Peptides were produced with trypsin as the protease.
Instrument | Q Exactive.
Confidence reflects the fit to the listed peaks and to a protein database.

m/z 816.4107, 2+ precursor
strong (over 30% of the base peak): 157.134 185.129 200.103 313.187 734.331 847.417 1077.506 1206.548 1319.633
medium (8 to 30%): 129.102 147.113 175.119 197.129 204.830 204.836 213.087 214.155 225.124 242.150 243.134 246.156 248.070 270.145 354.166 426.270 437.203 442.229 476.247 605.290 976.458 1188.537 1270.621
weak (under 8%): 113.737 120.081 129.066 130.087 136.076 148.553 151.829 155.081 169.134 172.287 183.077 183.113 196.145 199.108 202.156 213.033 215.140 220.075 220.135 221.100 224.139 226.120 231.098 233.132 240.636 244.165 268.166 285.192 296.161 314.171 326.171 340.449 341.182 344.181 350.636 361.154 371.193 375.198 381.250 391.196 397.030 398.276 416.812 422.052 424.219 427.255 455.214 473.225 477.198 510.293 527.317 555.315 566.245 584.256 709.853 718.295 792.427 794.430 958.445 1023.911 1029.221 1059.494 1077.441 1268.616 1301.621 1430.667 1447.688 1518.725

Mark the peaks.
b3 (313.187); y9 (1077.506); y10 (1206.548); y11 (1319.633); y7 (847.417); b2 (185.129); y6 (734.331); internal-AQ (200.103); a2 (157.134); y2 (246.156); y8 (976.458); y5 (605.290); y10-H2O (1188.537); y4 (476.247); y1 (175.119); internal-LE (243.134); internal-QL-CO (214.155); internal-AQLE (442.229); internal-QL (242.150); internal-ET-H2O (213.087); b4 (426.270); internal-LE-H2O (225.124); internal-QLE (371.193); internal-LET-H2O (326.171); a4 (398.276); internal-ET (231.098); a3 (285.192); y12 (1447.688); y13 (1518.725); y12-NH3 (1430.667); y9-H2O (1059.494); y8-H2O (958.445); y3 (375.198); a5 (527.317); y11-H2O (1301.621); internal-LETE (473.225); internal-LE-CO (215.140); b5 (555.315); internal-LET (344.181); b3-NH3 (296.161)

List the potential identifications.
IAQLETELEETEAR
Probability correct: 0.99

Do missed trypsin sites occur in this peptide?
None present.

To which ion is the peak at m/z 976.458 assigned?
m/z 976.458 corresponds to y8, i.e. the last 8 residues (ELEETEAR), charge 1+.

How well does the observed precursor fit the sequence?
The deviation from the calculated m/z of 816.4098 is +1.1 ppm.